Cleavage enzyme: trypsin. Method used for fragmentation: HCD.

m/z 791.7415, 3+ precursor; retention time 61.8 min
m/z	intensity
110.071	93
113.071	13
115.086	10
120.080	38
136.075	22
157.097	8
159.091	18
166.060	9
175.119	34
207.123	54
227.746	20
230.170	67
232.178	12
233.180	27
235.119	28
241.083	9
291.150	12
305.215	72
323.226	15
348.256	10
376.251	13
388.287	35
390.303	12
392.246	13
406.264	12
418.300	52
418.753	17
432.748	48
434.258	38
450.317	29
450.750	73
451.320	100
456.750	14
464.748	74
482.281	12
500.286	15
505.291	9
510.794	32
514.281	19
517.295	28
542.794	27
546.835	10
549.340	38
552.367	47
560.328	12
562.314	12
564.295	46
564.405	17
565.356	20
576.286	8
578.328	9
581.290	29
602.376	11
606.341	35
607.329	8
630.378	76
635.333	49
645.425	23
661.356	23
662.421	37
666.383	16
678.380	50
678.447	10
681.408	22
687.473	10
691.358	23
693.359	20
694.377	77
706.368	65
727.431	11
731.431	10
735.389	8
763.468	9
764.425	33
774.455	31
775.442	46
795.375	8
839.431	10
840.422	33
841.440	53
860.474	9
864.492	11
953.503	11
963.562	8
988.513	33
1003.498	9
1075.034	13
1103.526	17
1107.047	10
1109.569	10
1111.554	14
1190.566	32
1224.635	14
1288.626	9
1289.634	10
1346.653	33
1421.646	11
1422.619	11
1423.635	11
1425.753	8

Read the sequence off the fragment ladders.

A precursor at m/z 791.7415 with charge 3+ means a neutral mass of 2372.203 Da.

y series, C-terminal residue first, counted from water plus a proton (19.018):
y1 451.320: +432.302 = K(+304.21)
y2 552.367: +101.047 = T
y3 681.408: +129.041 = E
y4 841.440: +160.032 = C(+57.02)
y5 988.513: +147.073 = F
y6 1103.526: +115.013 = D
y7 1190.566: +87.040 = S
y8 1289.634: +99.068 = V
y9 1346.653: +57.019 = G
From the final y ion to the whole peptide (MH+): 1026.56 = an unread stretch

b series read N-terminus first; origin at a proton (1.007):
b1 434.258: +433.251 = E with the terminal +304.21
b2 581.290: +147.032 = M(+15.99)
b3 694.377: +113.087 = L/I

Given the precursor mass, the b ion at 694.377 and the y ion at 1346.653 break bonds that are 333.19 apart: an unread stretch

Putting the steps together: (+304.21)-EM(+15.99)L{333.19}GVSDFC(+57.02)ETK(+304.21). This is not a full sequence. Any L could be I.

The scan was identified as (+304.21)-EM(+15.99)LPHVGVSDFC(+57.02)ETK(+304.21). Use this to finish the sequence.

The gap of 333.19 is PHV, calculated 333.180.
The whole peptide comes to 2372.200 Da, against 2372.203 measured.

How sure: very strong, 99%
Peak annotations: 110.071 = immonium H, 120.080 = immonium F, 305.215 = cleaved tag, 406.264 = a1, 434.258 = b1, 451.320 = y1, 464.748 = b5^2, 514.281 = b6^2, 517.295 = b2-CH4SO, 542.794 = b7^2, 552.367 = y2, 581.290 = b2, 630.378 = b3-CH4SO, 666.383 = a3, 681.408 = y3, 693.359 = b10^2, 694.377 = b3, 727.431 = b4-CH4SO, 840.422 = y12^2, 841.440 = y4, 864.492 = b5-CH4SO, 963.562 = b6-CH4SO, 988.513 = y5, 1103.526 = y6, 1190.566 = y7, 1289.634 = y8, 1346.653 = y9